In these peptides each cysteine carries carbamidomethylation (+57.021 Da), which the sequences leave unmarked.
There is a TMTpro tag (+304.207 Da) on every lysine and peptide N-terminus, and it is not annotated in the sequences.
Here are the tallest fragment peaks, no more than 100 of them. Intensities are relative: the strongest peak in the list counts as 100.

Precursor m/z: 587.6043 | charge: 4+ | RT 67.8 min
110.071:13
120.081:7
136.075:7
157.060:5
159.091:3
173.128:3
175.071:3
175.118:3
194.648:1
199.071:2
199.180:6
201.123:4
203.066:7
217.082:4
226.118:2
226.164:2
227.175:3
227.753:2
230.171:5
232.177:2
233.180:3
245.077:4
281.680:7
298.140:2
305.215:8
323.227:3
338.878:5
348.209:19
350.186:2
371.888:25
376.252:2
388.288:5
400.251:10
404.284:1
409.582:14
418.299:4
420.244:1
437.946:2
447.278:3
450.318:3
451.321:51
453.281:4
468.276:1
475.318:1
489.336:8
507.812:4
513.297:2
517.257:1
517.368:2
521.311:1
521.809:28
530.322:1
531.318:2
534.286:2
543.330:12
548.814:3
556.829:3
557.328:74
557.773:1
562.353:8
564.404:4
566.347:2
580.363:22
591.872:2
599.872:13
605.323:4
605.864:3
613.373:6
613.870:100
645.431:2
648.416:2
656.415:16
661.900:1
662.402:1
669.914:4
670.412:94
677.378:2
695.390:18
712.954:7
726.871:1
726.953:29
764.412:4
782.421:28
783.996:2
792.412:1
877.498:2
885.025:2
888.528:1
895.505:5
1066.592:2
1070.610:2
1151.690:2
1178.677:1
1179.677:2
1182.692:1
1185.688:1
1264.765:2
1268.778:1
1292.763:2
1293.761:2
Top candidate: AIRPYHALLLLSDEK
Reliability: 0.99
Modified residues: only the fixed ones
Monoisotopic mass: 2346.3920 Da
Precursor mass error: -1.7 ppm
Intensity explained: 77%
Protein match: GATOR1 complex protein NPRL3 (NPRL3, Q12980)
Residues: 254-268
Taxon: Homo sapiens
Residues whose order the peaks leave open: P4-Y5
Ions assigned:
451.321 → y1
226.164 → y1++
580.363 → y2
695.390 → y3
782.421 → y4
895.505 → y5
376.252 → b1
489.336 → b2
645.431 → b3
453.281 → b5++
521.809 → b6++
348.209 → b6+++
557.328 → b7++
371.888 → b7+++
613.870 → b8++
409.582 → b8+++
670.412 → b9++
447.278 → b9+++
726.953 → b10++
562.353 → y2-H2O
281.680 → y2-H2O++
677.378 → y3-H2O
764.412 → y4-H2O
877.498 → y5-H2O
888.528 → b5-NH3
513.297 → b6-NH3++
548.814 → b7-NH3++
661.900 → b9-NH3++
173.128 → int. LS-CO
175.071 → int. SD-CO
199.180 → int. LL-CO
201.123 → int. LS
203.066 → int. SD
217.082 → int. DE-CO
227.175 → int. LL
245.077 → int. DE
110.071 → imm. H
136.075 → imm. Y
305.215 → cleaved tag
662.402 → b9-NH3++ iso1

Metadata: Species of origin: Homo sapiens. Sample conditions: material: cells. Proteolysis: trypsin. These are HCD spectra.